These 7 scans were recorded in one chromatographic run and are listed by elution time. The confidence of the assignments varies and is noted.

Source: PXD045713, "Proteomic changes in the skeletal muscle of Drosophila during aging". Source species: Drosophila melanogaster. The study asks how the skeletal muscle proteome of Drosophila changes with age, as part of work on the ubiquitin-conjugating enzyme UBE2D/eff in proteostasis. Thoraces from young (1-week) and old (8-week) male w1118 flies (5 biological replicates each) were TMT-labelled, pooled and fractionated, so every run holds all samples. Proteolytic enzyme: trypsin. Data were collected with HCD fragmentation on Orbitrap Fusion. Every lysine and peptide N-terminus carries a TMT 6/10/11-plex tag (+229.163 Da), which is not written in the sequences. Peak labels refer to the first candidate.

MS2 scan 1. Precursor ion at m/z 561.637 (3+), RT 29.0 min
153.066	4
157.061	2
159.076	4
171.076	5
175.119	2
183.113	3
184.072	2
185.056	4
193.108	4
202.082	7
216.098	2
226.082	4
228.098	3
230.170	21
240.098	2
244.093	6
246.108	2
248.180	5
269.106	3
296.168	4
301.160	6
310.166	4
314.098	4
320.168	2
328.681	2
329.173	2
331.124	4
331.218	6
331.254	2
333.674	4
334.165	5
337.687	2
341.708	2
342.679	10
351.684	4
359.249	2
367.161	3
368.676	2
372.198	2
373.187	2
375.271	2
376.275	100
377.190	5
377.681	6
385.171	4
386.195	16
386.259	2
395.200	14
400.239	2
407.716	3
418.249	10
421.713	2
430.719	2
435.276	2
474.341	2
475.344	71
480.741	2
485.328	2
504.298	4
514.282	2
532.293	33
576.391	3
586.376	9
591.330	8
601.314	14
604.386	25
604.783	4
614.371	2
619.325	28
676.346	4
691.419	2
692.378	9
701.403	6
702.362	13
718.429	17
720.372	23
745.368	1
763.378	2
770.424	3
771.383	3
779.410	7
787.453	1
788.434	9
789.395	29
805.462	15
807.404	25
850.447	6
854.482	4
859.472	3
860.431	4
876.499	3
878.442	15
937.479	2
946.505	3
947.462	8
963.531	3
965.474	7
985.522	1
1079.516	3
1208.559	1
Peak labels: internal SA 159.076, internal SN-H2O 184.072, internal SN 202.082, internal NE-CO 216.098, internal NE-H2O 226.082, internal SAS-H2O 228.098, cleaved tag 230.170, internal NE 244.093, internal SAS 246.108, internal SNE 331.124, b1 331.218, y1-NH3 359.249, y1 376.275, b2-H2O 400.239, b2 418.249, y2 475.344, a3 504.298, b3-H2O 514.282, b3 532.293, y3-H2O 586.376, a4 591.330, b4-H2O 601.314, y3 604.386, b4 619.325, a5 692.378, y4-NH3 701.403, b5-H2O 702.362, y4 718.429, b5 720.372, a6 779.410, y5-H2O 787.453, y5-NH3 788.434, b6-H2O 789.395, y5 805.462, b6 807.404, a7 850.447, y6-NH3 859.472, b7-H2O 860.431, y6 876.499, b7 878.442, a8 937.479, y7-NH3 946.505, b8-H2O 947.462, y7 963.531, b8 965.474, b9 1079.516, b10 1208.559
Hits:
* TSNSTSASNEVK - 0.99
Explained intensity: 76%

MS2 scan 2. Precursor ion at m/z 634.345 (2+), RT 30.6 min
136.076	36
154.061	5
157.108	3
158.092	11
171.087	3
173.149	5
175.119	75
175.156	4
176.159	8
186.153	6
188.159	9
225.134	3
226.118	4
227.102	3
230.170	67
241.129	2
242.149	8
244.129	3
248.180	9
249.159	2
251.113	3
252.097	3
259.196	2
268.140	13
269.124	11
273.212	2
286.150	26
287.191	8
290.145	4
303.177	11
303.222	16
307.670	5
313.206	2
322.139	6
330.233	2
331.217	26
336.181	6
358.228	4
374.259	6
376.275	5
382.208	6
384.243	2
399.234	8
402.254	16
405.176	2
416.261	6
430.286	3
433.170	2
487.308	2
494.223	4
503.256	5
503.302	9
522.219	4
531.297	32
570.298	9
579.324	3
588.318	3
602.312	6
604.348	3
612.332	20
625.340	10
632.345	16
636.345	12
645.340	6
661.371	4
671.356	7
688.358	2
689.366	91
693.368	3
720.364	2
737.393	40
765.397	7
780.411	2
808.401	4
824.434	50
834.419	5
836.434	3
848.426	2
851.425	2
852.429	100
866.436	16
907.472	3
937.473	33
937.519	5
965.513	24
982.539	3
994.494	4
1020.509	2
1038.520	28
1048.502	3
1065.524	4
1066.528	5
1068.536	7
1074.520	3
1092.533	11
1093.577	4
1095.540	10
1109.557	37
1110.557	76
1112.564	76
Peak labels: Y immonium 136.076, y1-H2O 157.108, y1-NH3 158.092, y1 175.119, cleaved tag 230.170, internal IQ 242.149, y2-NH3 286.150, y2 303.177, a1 303.222, internal TGY 322.139, b1 331.217, a2 374.259, b2-H2O 384.243, y3-NH3 399.234, b2 402.254, y3 416.261, a3 503.302, b3 531.297, y4 579.324, a4 604.348, prec-H2O^2 625.340, b4 632.345, y5 636.345, a5 661.371, b5-H2O 671.356, b5 689.366, y6-NH3 720.364, y6 737.393, a6 824.434, b6-H2O 834.419, y7-H2O 848.426, b6 852.429, y7 866.436, y8 937.473, a7 937.519, b7 965.513, b8 1093.577
Hits:
* TAETGYIQR - 0.80
* TAETGYLQR - 0.20
Further peaks fit a co-eluting peptide: TVGYDAAADR, 2+, precursor 634.33. Ions: y2 290.145, b2 430.286, b3 487.308, y5 503.256, b5 765.397, b6 836.434, b7 907.472

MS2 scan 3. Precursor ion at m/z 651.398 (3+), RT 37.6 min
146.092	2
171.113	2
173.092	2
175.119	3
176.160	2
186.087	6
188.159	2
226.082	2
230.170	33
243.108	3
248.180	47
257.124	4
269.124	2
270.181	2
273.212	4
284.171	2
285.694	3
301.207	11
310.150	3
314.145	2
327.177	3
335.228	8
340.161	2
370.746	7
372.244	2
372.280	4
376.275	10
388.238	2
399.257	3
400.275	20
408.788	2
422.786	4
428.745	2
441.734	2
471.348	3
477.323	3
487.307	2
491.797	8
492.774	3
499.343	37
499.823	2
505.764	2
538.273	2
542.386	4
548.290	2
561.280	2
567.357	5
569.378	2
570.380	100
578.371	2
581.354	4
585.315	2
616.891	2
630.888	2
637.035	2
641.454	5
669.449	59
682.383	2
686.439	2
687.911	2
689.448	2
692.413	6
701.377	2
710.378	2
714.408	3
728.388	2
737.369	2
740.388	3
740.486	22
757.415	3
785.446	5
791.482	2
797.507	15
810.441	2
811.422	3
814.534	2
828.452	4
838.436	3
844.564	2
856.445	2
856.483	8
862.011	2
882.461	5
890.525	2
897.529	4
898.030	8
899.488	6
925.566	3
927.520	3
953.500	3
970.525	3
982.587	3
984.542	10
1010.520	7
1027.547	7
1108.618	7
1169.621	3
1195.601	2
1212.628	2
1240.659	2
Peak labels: cleaved tag 230.170, y1 376.275, b2 388.238, b4^2 422.786, y2 477.323, b3 487.307, b6^2 499.823, y3 578.371, b7^2 581.354, b8^2 630.888, b9^2 687.911, y4 692.413, y5 791.482, b4 844.564, y8 1108.618
Hits:
* GTVKPGYVNTTK - 0.90
Explained intensity: 13%

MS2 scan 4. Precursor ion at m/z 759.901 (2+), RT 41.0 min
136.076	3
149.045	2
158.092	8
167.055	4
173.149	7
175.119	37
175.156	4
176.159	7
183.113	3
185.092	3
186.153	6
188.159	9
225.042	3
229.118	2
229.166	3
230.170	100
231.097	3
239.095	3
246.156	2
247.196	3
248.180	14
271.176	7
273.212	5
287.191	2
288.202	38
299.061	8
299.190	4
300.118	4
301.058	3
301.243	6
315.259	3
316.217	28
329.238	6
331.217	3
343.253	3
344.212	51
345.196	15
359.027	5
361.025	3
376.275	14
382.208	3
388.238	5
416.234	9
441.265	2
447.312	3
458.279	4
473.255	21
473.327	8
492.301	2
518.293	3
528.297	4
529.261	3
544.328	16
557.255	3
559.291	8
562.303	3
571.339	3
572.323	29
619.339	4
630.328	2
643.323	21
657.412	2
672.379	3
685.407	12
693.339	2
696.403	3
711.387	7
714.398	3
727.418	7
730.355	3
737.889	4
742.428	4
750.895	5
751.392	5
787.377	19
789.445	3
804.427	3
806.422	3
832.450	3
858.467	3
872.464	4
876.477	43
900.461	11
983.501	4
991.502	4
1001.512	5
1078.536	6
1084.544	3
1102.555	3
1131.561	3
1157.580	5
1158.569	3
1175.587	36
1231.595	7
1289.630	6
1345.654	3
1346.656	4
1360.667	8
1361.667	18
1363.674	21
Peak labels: y1-NH3 158.092, y1 175.119, internal PS 185.092, cleaved tag 230.170, internal TE 231.097, y2-NH3 271.176, y2 288.202, internal PSD 300.118, a1 316.217, b1 344.212, b2 441.265, y4 518.293, b3 528.297, internal PSDSGL 557.255, y5 619.339, b4 643.323, b5 730.355, prec-H2O^2 750.895, prec-NH3^2 751.392, b6 787.377, y7 789.445, y8-H2O 858.467, a7 872.464, y8 876.477, b7 900.461, b8-H2O 983.501, y9 991.502, b8 1001.512, y10 1078.536, b9-H2O 1084.544, b9 1102.555, y11-H2O 1157.580, y11-NH3 1158.569, y11 1175.587, b10 1231.595
Hits:
* NPSDSGLTTELR - 0.99
Explained intensity: 56%

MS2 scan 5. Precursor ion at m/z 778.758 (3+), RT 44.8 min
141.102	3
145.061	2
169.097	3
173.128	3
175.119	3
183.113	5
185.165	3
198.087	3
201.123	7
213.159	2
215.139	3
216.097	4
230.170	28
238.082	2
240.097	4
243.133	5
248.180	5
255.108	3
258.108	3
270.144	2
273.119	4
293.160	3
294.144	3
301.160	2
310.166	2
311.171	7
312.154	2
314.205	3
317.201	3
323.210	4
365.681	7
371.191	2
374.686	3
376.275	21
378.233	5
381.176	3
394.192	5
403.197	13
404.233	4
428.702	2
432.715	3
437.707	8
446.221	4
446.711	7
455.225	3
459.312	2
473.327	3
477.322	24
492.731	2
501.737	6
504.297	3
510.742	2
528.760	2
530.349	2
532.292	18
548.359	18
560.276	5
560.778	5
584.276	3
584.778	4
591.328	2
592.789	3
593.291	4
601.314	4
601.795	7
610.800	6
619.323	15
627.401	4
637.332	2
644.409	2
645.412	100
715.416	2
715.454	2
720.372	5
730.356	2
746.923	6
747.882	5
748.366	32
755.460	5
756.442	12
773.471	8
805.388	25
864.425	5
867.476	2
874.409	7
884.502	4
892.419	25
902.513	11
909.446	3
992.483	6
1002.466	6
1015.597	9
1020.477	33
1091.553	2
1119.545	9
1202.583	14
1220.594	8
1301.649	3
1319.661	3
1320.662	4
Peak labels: internal PA-CO 141.102, internal GS 145.061, internal PA 169.097, internal VT-CO 173.128, internal VT-H2O 183.113, internal VI-CO 185.165, internal SQ-H2O 198.087, internal VT 201.123, internal VI 213.159, internal IE-CO 215.139, internal SQ 216.097, cleaved tag 230.170, internal EQ-H2O 240.097, internal IE 243.133, internal GSQ-H2O 255.108, internal EQ 258.108, internal PAT 270.144, internal GSQ 273.119, y4-H2O^2 314.205, b1 317.201, y4^2 323.210, internal IEQ 371.191, y1 376.275, y5-H2O^2 378.233, b2 404.233, y2-H2O 459.312, y2 477.322, a3 504.297, y3-H2O 530.349, b3 532.292, y3 548.359, a4 591.328, b4-H2O 601.314, b4 619.323, y4-H2O 627.401, y4 645.412, a5 720.372, b5-H2O 730.356, b5 748.366, y5-H2O 755.460, y5-NH3 756.442, y5 773.471, b6 805.388, a7 864.425, b7-H2O 874.409, y6-H2O 884.502, b7 892.419, y6 902.513, a8 992.483, b8-H2O 1002.466, y7 1015.597, b8 1020.477, a9 1091.553, b9 1119.545, b10-H2O 1202.583, b10 1220.594, b11-H2O 1301.649, b11 1319.661, b11 13C 1320.662
Hits:
* SSQSEGSQVTVIEQPATK - 0.99
Explained intensity: 77%

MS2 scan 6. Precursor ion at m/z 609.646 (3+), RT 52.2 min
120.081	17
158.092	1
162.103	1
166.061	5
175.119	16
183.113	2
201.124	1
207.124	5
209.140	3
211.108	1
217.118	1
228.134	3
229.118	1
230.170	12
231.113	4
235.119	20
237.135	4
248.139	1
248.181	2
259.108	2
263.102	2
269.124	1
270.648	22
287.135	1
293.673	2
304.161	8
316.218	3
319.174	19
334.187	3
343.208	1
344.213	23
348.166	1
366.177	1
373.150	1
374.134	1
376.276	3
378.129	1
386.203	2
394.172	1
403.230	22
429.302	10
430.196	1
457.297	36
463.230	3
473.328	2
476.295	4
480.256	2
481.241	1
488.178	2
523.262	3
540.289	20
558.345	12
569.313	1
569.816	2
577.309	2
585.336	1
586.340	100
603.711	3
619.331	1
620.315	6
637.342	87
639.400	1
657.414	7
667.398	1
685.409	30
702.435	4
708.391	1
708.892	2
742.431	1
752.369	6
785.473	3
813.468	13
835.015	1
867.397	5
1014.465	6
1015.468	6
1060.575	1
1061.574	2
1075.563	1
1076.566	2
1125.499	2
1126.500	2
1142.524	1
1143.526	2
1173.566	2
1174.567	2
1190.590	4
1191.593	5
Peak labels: F immonium 120.081, y1-NH3 158.092, y1 175.119, internal EV-CO 201.124, internal PH-CO 207.124, internal HV-CO 209.140, internal EV-H2O 211.108, internal VQ 228.134, internal EV 229.118, cleaved tag 230.170, internal PH 235.119, internal HV 237.135, internal FD 263.102, y4^2 270.648, y2-NH3 287.135, y2 304.161, a1 316.218, y5^2 319.174, internal PHV 334.187, b1 344.213, internal HVE-H2O 348.166, internal HVE 366.177, internal FDD 378.129, y3-NH3 386.203, y3 403.230, a2 429.302, b2 457.297, internal PHVE 463.230, y4-NH3 523.262, y4 540.289, a3 558.345, b3-NH3 569.313, b3 586.340, y5-H2O 619.331, y5-NH3 620.315, y5 637.342, a4 657.414, b4-H2O 667.398, b4 685.409, y6 752.369, a5 785.473, b5 813.468, y7 867.397, y8 1014.465, y8 13C 1015.468, b7 1075.563, b7 13C 1076.566, y9-NH3 1125.499, y9-NH3 13C 1126.500, y9 1142.524, y9 13C 1143.526, b8-NH3 1173.566, b8-NH3 13C 1174.567, b8 1190.590, b8 13C 1191.593
Hits:
* NLEVQFDDPHVER - 0.99
Explained intensity: 90%

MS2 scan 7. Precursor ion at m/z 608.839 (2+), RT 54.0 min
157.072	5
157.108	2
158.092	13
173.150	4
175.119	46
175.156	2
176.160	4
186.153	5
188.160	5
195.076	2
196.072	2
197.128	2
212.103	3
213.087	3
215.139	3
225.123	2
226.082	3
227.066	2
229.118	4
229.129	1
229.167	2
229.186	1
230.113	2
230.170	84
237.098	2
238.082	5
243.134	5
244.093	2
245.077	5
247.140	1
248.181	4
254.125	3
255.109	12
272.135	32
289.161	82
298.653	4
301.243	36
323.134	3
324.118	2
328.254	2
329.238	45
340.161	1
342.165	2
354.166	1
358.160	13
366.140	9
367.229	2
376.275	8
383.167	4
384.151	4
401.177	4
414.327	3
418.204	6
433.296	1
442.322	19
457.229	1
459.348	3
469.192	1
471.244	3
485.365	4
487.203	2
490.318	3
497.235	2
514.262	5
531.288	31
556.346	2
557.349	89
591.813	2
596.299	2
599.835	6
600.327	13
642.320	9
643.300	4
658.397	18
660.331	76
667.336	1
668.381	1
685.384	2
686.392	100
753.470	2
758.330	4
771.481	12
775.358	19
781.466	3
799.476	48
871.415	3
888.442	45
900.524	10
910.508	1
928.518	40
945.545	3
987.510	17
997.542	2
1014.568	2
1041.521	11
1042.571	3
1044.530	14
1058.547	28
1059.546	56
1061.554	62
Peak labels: y1-H2O 157.108, y1-NH3 158.092, y1 175.119, internal EL-CO 215.139, internal EL-H2O 225.123, internal EN-H2O 226.082, internal DE-H2O 227.066, internal LD 229.118, cleaved tag 230.170, internal EL 243.134, internal EN 244.093, internal DE 245.077, y2-NH3 272.135, y2 289.161, a1 301.243, b1 329.238, internal LDE 358.160, y3-NH3 401.177, a2 414.327, y3 418.204, b2 442.322, internal LDEL 471.244, internal DELE 487.203, y4-NH3 514.262, y4 531.288, b3 557.349, prec-H2O^2 599.835, prec-NH3^2 600.327, y5-H2O 642.320, y5-NH3 643.300, a4 658.397, y5 660.331, b4-H2O 668.381, b4 686.392, y6-NH3 758.330, a5 771.481, y6 775.358, b5-H2O 781.466, b5 799.476, y7-NH3 871.415, y7 888.442, a6 900.524, b6-H2O 910.508, b6 928.518, a7 1014.568, b7 1042.571
Hits:
* VLDELENR - 0.99
Explained intensity: 75%